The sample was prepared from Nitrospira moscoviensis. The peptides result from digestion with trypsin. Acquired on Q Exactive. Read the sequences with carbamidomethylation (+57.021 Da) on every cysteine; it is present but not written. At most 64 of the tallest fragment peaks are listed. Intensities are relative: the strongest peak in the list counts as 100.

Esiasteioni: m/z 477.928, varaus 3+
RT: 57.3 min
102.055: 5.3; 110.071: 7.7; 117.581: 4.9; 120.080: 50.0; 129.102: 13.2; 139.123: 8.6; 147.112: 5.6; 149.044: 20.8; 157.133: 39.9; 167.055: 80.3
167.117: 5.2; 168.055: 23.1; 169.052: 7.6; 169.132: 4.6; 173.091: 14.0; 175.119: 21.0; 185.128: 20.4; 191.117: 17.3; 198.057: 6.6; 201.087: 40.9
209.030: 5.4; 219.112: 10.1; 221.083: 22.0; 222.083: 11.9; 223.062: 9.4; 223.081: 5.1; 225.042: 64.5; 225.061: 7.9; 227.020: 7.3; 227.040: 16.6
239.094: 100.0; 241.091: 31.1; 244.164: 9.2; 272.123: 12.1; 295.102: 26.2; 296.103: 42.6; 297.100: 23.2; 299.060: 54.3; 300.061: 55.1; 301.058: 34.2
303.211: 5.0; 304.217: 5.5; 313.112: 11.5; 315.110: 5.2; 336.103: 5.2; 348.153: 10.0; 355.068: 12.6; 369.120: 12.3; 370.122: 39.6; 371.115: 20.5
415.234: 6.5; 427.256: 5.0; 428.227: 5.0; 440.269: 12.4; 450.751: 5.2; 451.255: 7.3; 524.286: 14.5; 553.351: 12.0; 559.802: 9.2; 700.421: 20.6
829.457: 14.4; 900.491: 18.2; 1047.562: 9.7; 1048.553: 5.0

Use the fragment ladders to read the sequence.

The neutral mass of the precursor (m/z 477.928, 3+) is 1430.762 Da.

The y-ion series, read from the C-terminus, with a start of 19.018 (water plus a proton):
y1 175.119: +156.101 = R
y2 303.211: +128.092 = K
y3 440.269: +137.058 = H
y4 553.351: +113.082 = L/I
y5 700.421: +147.070 = F
y6 829.457: +129.036 = E
y7 900.491: +71.034 = A
y8 1047.562: +147.071 = F
Step from the final y ion to the whole peptide (MH+): 384.21 = a gap, not read here

Partial sequence: (384.21 Da)FAEFLHKR. L stands for leucine or isoleucine, which have the same mass.

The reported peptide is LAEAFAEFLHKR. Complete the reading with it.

384.21 Da is LAEA, whose residues add up to 384.201.
Its calculated mass is 1430.767 Da, and the precursor gives 1430.762.

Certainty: confident
Interpreted peaks: imm(E) 102.055; imm(H) 110.071; imm(F) 120.080; a(2) 157.133; b(2)-H2O 167.117; y(1) 175.119; b(2) 185.128; internal AEA 272.123; y(2) 303.211; internal EAF 348.153; y(6)²⁺ 415.234; y(3) 440.269; y(7)²⁺ 450.751; y(8)²⁺ 524.286; y(4) 553.351; y(9)²⁺ 559.802; y(5) 700.421; y(6) 829.457; y(7) 900.491; y(8) 1047.562